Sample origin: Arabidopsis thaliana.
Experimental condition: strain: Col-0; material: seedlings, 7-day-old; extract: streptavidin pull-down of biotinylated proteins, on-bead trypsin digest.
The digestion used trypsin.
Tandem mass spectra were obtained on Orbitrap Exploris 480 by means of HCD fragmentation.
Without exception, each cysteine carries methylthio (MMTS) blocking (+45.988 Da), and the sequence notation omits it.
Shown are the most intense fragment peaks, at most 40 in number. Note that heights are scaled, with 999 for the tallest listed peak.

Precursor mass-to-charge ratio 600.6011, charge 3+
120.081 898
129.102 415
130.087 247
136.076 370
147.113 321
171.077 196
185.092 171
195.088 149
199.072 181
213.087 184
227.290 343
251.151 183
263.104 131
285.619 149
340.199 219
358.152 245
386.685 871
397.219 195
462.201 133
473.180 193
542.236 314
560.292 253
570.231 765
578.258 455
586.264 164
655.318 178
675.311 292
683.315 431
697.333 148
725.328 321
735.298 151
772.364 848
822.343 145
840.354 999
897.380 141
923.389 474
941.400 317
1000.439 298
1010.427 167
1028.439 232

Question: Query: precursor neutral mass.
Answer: The value is 1798.781 Da, the product of (m/z − 1.00728) and 3.

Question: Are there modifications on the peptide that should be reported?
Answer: No, none to report.

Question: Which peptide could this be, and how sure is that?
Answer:
  EREYFDTSPDYGHLA, probability 0.99

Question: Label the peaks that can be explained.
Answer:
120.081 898 imm. F
129.102 415 ?
130.087 247 ?
136.076 370 imm. Y
147.113 321 ?
171.077 196 ?
185.092 171 int(SP)
195.088 149 int(GH)
199.072 181 ?
213.087 184 int(PD)
227.290 343 ?
251.151 183 int(HL)
263.104 131 int(FD)
285.619 149 ?
340.199 219 y3
358.152 245 int(YGH)
386.685 871 y7^2
397.219 195 y4
462.201 133 b7-H2O^2
473.180 193 int(DYGH)
542.236 314 ?
560.292 253 ?
570.231 765 int(PDYGH)
578.258 455 b4
586.264 164 ?
655.318 178 ?
675.311 292 y6
683.315 431 int(PDYGHL)
697.333 148 a5
725.328 321 b5
735.298 151 ?
772.364 848 y7
822.343 145 b6-H2O
840.354 999 b6
897.380 141 ?
923.389 474 b7-H2O
941.400 317 b7
1000.439 298 a8
1010.427 167 b8-H2O
1028.439 232 b8

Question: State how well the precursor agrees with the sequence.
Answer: Error +0.9 ppm vs. calculated m/z 600.6006.

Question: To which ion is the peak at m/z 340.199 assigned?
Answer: m/z 340.199 = y3; the last 3 residues (HLA), charge 1+.